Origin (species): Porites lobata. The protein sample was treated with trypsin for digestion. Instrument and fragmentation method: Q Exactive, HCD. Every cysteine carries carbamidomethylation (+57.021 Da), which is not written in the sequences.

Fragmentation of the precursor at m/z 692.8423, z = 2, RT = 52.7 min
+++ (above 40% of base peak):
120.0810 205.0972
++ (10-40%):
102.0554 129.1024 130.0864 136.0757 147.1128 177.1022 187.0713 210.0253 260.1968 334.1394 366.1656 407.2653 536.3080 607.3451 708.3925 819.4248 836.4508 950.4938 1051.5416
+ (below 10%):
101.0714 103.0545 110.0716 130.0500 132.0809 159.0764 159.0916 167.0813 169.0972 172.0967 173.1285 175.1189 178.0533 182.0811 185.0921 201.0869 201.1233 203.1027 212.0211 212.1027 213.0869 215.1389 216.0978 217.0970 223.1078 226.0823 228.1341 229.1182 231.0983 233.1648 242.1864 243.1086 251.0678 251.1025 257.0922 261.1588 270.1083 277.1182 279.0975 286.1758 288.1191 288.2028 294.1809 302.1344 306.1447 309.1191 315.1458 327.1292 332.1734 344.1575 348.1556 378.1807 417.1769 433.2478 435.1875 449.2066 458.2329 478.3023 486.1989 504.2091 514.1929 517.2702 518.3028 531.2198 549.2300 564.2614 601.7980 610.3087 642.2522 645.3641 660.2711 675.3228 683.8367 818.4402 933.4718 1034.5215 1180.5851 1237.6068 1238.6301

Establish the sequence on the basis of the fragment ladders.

Converting the precursor at m/z 692.8423 (2+) to neutral mass gives 1383.670 Da.

Starting from water plus a proton (19.018), the y series reads from the C-terminus:
y1 147.1128: +128.0950 = K
y2 260.1968: +113.0840 = L/I
y3 407.2653: +147.0685 = F
y4 536.3080: +129.0427 = E
y5 607.3451: +71.0371 = A
y6 708.3925: +101.0474 = T
y7 836.4508: +128.0583 = Q
y8 950.4938: +114.0430 = N
y9 1051.5416: +101.0478 = T
y10 1180.5851: +129.0435 = E
y11 1237.6068: +57.0217 = G
The last y ion falls 147.07 short of MH+, which corresponds to F

For the b series, read from the N-terminus and start from a proton (1.007):
b2 205.0972: +204.0899 = perhaps F + G (order unknown)
b3 334.1394: +129.0422 = E
b4 435.1875: +101.0481 = T
b5 549.2300: +114.0425 = N

Matched peptide: FGETNQTAEFLK. Calculated mass: 1383.667 Da. The masses do not tell L from I, so that choice is not read from the ladders.

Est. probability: 0.99
Annotation: 101.0714: Q immonium, 102.0554: E immonium, 120.0810: F immonium, 129.1024: y1-H2O, 130.0864: y1-NH3, 147.1128: y1, 159.0764: int(GE-CO), 177.1022: a2, 187.0713: int(GE), 201.0869: int(AE), 203.1027: int(ET-CO), 205.0972: b2, 213.0869: int(ET-H2O), 216.0978: int(TN), 231.0983: int(ET), 233.1648: int(FL-CO), 242.1864: y2-H2O, 243.1086: int(NQ), 260.1968: y2, 261.1588: int(FL), 270.1083: int(GET-H2O), 277.1182: int(EF), 288.1191: int(GET), 302.1344: int(TAE), 306.1447: a3, 334.1394: b3, 344.1575: int(TNQ), 348.1556: int(AEF), 407.2653: y3, 417.1769: b4-H2O, 435.1875: b4, 449.2066: int(TAEF), 517.2702: y9-H2O^2, 518.3028: y4-H2O, 531.2198: b5-H2O, 536.3080: y4, 549.2300: b5, 607.3451: y5, 683.8367: prec-H2O^2, 708.3925: y6, 818.4402: y7-H2O, 819.4248: y7-NH3, 836.4508: y7, 933.4718: y8-NH3, 950.4938: y8, 1034.5215: y9-NH3, 1051.5416: y9, 1180.5851: y10, 1237.6068: y11